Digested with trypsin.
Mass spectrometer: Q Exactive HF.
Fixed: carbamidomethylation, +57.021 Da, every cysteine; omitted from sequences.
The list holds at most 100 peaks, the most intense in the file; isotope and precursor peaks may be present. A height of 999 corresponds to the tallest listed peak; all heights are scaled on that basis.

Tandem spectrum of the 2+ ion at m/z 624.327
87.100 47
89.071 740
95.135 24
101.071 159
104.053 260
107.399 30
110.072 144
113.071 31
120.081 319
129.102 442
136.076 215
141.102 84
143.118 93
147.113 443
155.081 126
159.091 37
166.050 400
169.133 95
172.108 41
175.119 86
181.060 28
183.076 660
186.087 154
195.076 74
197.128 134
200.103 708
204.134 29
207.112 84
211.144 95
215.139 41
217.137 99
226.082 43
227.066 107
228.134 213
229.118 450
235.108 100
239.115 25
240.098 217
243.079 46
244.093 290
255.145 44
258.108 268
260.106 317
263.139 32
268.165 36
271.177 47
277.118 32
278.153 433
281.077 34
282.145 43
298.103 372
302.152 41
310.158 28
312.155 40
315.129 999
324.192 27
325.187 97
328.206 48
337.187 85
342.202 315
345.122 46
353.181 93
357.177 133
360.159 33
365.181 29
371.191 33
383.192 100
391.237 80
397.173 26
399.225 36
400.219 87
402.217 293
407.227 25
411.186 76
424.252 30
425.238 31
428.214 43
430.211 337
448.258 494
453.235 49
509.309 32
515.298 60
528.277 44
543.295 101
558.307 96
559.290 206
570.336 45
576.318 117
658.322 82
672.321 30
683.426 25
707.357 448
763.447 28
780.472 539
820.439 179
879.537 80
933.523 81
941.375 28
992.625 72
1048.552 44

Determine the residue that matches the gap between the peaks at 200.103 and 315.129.
Here the gap is 115.026, a match for aspartate (D) with its residue mass of 115.027.

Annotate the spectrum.
147.113 -> y1 +K, 278.153 -> y2 +M, 391.237 -> y3 +I, 448.258 -> y4 +G, 576.318 -> y5 +Q, 707.357 -> y6 +M, 820.439 -> y7 +I, 933.523 -> y8 +L, 1048.552 -> y9 +D, 200.103 -> b2 +AQ, 315.129 -> b3 +D, 428.214 -> b4 +L, 129.102 -> y1-H2O, 559.290 -> y5-NH3, 183.076 -> b2-NH3, 298.103 -> b3-NH3, 411.186 -> b4-NH3, 172.108 -> a2, 400.219 -> a4, 302.152 -> int(GIM), 342.202 -> int(DLI), 357.177 -> int(QDL), 430.211 -> int(IMQG), 101.071 -> imm Q, 104.053 -> imm M

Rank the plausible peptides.
1) AQDLIMQGIMK, 99%

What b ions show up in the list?
b2, b3 and b4.

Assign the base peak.
The annotation at m/z 315.129 is b3, which stands for the first 3 residues (AQD), charge 1+.

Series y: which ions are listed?
y1, y2, y3, y4, y5, y6, y7, y8 and y9.